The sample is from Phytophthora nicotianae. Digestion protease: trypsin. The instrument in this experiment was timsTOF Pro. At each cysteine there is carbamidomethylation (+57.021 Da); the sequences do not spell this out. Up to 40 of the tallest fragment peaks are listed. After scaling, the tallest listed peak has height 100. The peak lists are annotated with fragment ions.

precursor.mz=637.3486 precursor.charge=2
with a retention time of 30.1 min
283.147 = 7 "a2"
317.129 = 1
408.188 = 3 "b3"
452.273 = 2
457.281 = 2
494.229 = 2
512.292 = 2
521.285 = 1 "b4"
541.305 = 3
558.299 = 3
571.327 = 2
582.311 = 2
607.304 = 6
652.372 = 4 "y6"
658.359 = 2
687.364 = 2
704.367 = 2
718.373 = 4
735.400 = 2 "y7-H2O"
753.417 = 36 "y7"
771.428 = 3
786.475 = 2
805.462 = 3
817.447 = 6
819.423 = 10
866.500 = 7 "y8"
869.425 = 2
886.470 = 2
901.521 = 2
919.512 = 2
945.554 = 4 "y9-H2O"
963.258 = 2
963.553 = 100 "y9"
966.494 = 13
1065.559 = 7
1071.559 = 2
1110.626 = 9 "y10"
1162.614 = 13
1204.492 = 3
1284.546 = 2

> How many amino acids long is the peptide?
11 residues long.

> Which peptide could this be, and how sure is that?
YFPITTGAYIK (confidence 99%)

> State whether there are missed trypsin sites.
Zero missed sites.

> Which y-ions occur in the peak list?
y6, y7, y8, y9 and y10.

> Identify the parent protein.
Alpha-mannosidase (L917_08049, W2L8Z6), residues 768 to 778; number of other genes with the same peptide: 4.